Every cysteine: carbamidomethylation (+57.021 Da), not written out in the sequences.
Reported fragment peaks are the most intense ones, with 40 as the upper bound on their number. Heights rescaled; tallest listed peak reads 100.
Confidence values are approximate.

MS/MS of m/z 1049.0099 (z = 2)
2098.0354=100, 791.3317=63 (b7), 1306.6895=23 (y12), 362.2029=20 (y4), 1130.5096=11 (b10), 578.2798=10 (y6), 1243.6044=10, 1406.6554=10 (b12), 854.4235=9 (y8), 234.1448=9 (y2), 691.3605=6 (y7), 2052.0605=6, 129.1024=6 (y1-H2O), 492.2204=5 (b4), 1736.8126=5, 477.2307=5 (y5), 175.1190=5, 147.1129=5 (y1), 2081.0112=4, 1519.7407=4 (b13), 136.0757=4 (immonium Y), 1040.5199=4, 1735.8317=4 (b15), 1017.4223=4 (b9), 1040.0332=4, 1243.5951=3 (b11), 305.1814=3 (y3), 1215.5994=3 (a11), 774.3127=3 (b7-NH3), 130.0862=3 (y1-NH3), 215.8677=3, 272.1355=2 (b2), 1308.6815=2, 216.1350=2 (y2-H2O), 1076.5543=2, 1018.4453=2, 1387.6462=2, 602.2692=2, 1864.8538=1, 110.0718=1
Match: RDGYPSDPELIYLTDGASK (confidence 99%)
Modifications: none
Calculated mass: 2096.0062 Da
Mass error: -0.5 ppm
Observed mass: 2096.005 Da
Residues the ladder does not order: R1-D2, G3-Y4, P5-D7, P8-E9

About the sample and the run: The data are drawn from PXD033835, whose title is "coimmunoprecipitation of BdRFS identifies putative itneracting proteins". Sample source (organism): Brachypodium distachyon. Sample conditions: material: leaf; health: healthy; extract: co-immunoprecipitation eluate, in-gel trypsin digest. The proteins were cleaved with trypsin. Spectra from Q Exactive HF. Multiply charged fragments may be listed at their singly charged m/z, since the data were charge-deconvoluted.